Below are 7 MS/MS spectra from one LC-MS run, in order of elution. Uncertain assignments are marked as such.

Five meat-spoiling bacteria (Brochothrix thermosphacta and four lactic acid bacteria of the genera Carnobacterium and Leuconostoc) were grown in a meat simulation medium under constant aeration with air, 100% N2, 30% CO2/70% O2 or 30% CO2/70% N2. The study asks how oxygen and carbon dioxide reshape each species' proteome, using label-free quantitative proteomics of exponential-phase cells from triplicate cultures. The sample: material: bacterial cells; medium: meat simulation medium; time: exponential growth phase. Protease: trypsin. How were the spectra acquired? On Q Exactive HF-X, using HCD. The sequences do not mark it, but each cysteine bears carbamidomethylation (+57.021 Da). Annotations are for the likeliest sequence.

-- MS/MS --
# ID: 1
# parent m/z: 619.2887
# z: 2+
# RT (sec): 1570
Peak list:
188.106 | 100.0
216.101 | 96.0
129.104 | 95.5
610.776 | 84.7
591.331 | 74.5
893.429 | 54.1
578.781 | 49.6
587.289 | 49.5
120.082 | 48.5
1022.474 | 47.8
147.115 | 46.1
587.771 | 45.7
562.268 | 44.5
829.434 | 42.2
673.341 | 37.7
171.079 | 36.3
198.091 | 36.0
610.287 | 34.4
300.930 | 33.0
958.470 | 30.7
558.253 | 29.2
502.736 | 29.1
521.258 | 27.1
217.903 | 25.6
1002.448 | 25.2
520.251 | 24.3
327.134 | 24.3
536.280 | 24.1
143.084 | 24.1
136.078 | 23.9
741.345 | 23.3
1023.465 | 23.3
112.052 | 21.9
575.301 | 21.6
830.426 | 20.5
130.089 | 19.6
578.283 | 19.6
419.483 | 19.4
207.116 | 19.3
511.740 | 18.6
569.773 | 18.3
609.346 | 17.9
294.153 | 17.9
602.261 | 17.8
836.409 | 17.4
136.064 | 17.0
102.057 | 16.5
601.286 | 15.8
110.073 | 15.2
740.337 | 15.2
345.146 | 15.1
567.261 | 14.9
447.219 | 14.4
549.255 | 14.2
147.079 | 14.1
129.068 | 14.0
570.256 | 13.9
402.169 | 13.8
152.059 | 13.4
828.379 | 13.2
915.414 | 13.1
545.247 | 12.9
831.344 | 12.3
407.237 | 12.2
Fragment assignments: 147.115 y1 +K; 294.153 y2 +M[Oxidation]; 407.237 y3 +L; 536.280 y4 +E; 673.341 y5 +H; 836.409 y6 +Y; 893.429 y7 +G; 447.219 y7^2+; 1022.474 y8 +E; 511.740 y8^2+; 562.268 y9^2+ +T; 216.101 b2 +NT; 345.146 b3 +E; 402.169 b4 +G; 831.344 b7 +YHE; 129.104 y1-18; 130.089 y1-17; 609.346 y5-64; 829.434 y7-64; 958.470 y8-64; 502.736 y8-18^2+; 198.091 b2-18; 327.134 b3-18; 188.106 a2; 587.289 prec-64^2+; 610.287 prec-18^2+; 610.776 prec-17^2+; 102.057 immonium E; 110.073 immonium H; 136.078 immonium Y
Rank 1: NTEGYHELM[Oxidation]K
Chance of being right: 0.99
Close rivals: none
Precursor mass error: +14.8 ppm
Intensity explained: 57%

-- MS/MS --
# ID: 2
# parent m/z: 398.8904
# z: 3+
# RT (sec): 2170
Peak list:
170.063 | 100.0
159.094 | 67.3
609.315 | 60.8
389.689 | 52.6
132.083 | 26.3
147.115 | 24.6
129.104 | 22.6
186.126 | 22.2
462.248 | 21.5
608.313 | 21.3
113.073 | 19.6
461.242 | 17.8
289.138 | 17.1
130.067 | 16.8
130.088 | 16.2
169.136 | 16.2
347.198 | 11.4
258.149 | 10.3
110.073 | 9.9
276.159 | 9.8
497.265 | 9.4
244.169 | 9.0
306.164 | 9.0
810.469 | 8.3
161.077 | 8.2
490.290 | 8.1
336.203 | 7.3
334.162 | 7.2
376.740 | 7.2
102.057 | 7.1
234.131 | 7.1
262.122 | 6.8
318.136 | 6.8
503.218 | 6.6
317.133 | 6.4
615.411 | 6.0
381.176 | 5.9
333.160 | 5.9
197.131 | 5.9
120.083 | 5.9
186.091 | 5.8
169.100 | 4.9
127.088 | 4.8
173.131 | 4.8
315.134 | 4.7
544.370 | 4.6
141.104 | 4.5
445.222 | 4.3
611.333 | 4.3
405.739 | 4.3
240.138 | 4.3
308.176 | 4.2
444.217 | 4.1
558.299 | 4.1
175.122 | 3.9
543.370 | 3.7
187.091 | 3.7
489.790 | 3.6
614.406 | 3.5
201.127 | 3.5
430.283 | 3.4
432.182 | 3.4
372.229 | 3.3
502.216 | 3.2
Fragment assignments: 175.122 y1 +R; 497.265 y4 +GHQ; 810.469 y7 +TVI; 405.739 y7^2+; 161.077 a2; 110.073 immonium H
Rank 1: GMPVTVIGHQR
Chance of being right: 0.45
Close rivals: none

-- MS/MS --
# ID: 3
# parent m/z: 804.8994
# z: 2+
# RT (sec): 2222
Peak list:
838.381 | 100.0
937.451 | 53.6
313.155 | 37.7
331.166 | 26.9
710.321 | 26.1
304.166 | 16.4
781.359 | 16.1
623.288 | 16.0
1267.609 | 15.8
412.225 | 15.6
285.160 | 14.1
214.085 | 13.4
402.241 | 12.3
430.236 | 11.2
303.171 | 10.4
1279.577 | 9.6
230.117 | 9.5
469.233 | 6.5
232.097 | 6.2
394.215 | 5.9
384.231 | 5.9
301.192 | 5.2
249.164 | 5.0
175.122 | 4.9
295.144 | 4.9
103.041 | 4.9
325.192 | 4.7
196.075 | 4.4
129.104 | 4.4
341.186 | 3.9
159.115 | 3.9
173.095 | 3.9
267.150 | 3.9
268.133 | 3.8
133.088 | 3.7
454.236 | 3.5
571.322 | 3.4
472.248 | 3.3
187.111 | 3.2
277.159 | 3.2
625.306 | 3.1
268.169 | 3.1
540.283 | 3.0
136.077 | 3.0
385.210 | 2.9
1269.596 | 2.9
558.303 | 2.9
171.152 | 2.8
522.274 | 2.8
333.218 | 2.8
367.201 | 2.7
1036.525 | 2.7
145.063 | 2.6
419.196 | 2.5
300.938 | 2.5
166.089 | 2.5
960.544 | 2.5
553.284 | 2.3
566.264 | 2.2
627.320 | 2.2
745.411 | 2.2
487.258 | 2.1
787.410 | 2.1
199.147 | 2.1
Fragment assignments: 472.248 y8^2+; 277.159 b2 +YL; 249.164 a2; 136.077 immonium Y
Rank 1: YLMEEQSITTHEK
Chance of being right: 0.60
Close rivals: none

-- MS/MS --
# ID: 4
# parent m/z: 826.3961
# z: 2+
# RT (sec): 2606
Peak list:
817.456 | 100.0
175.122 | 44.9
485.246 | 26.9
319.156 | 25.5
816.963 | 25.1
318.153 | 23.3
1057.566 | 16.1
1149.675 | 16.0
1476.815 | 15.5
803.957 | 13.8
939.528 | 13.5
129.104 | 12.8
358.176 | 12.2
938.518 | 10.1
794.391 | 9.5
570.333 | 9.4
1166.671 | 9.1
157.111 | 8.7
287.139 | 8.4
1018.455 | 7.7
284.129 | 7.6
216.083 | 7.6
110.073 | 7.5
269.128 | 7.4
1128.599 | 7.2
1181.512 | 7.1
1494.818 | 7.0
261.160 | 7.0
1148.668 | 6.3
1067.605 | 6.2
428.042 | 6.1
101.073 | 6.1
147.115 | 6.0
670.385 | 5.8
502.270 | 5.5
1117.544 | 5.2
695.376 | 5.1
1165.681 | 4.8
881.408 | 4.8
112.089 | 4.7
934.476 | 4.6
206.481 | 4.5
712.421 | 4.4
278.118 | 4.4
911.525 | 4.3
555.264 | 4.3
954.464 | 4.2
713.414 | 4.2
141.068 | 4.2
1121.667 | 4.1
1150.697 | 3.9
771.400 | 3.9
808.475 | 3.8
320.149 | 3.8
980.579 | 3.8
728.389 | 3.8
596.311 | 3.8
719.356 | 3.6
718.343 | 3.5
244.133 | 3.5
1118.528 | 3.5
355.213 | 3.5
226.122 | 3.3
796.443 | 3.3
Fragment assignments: 147.115 y1 +K; 261.160 y2 +N; 555.264 y4 +FM[Oxidation]; 718.343 y5 +Y; 881.408 y6 +Y; 1018.455 y7 +H; 1181.512 y8 +Y; 287.139 b3 +GTQ; 358.176 b4 +A; 771.400 b7 +LYH; 129.104 y1-18; 244.133 y2-17; 954.464 y7-64; 141.068 b2-18; 269.128 b3-18; 794.391 prec-64^2+; 101.073 immonium Q; 110.073 immonium H
Rank 1: GTQALYHYYFM[Oxidation]NK
Chance of being right: 0.90
Close rivals: none
Precursor mass error: +16.7 ppm
Intensity explained: 19%

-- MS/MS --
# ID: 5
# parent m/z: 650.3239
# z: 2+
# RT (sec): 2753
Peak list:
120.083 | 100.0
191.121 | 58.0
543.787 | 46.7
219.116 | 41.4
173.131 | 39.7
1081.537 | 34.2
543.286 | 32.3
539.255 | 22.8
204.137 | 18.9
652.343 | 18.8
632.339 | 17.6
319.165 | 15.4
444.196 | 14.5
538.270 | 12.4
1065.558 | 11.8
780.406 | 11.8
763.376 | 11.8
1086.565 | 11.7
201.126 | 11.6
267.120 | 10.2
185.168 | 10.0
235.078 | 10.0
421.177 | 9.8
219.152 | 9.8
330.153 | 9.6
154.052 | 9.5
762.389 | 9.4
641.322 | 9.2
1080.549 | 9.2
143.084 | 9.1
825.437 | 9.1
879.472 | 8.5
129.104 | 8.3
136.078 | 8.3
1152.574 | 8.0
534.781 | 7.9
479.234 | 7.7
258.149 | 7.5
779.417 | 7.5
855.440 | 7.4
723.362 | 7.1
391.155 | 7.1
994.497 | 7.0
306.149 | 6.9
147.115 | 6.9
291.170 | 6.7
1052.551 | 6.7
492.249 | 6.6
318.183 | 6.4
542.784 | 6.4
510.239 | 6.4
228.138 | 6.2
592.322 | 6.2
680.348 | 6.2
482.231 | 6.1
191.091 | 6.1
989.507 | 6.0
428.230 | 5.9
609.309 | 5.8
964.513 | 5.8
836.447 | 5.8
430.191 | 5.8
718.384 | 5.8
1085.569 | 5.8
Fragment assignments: 147.115 y1 +K; 204.137 y2 +G; 291.170 y3 +S; 479.234 y5 +GM; 592.322 y6 +L; 723.362 y7 +M; 836.447 y8 +L; 964.513 y10 +GA; 1065.558 y11 +T; 235.078 b2 +SM[Oxidation]; 129.104 y1-18
Rank 1: SM[Oxidation]TGALMLGMSGK
Chance of being right: 0.90
Close rivals: none
Precursor mass error: +23.1 ppm
Intensity explained: 11%
Looks chimeric with: FASDVQLGYNGK [z=2] - 219.116 b2; 306.149 b3; 318.183 y3; 421.177 b4; 538.270 y5; 779.417 y7; 1080.549 y10

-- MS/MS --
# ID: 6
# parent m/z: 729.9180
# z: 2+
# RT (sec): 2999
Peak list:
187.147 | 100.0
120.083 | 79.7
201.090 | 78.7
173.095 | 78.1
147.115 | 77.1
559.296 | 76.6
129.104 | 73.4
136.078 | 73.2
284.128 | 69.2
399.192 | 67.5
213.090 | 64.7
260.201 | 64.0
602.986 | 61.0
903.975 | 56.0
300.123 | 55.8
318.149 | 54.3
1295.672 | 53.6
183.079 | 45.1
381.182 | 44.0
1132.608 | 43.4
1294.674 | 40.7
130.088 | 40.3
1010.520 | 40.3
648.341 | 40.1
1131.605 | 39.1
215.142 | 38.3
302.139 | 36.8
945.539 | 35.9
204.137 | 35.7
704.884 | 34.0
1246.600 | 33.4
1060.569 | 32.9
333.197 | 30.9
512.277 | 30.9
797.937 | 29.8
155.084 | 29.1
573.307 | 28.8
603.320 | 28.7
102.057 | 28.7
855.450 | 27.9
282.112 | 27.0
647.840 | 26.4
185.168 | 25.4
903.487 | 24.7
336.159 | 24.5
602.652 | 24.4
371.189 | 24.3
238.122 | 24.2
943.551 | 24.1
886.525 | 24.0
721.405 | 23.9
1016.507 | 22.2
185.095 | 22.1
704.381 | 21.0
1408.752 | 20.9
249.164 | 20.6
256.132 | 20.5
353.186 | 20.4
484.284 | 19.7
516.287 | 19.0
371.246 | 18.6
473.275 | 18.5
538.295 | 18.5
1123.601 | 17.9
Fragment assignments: 147.115 y1 +K; 204.137 y2 +G; 516.287 y6; 573.307 y7 +G; 886.525 b8; 943.551 b9 +G; 129.104 y1-18; 130.088 y1-17; 721.405 prec-17^2+; 102.057 immonium E; 120.083 immonium F
Rank 1: RGEILGFLGPSGAGK
Chance of being right: 0.90
Close rivals: none
Precursor mass error: +15.3 ppm
Intensity explained: 18%

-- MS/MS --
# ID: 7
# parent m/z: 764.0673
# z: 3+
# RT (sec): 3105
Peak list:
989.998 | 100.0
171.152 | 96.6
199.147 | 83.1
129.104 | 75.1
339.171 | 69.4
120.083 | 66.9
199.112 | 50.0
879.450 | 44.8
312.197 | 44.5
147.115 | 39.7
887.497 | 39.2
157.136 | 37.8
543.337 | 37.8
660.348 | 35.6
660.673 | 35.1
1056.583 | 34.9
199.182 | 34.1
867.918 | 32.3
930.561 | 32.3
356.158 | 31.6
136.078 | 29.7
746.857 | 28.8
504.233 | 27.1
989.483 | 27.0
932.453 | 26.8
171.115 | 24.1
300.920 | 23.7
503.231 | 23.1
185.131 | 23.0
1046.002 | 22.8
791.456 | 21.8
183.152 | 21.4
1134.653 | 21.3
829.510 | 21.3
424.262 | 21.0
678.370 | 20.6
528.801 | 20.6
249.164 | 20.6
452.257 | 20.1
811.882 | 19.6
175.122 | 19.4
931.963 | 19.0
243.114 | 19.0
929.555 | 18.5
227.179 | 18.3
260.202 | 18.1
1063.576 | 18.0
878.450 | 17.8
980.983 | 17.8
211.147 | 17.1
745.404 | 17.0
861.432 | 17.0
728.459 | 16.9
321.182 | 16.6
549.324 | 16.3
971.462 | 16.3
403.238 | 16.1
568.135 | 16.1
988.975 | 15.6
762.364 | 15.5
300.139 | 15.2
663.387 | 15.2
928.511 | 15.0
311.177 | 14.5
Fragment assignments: -
Rank 1: unidentified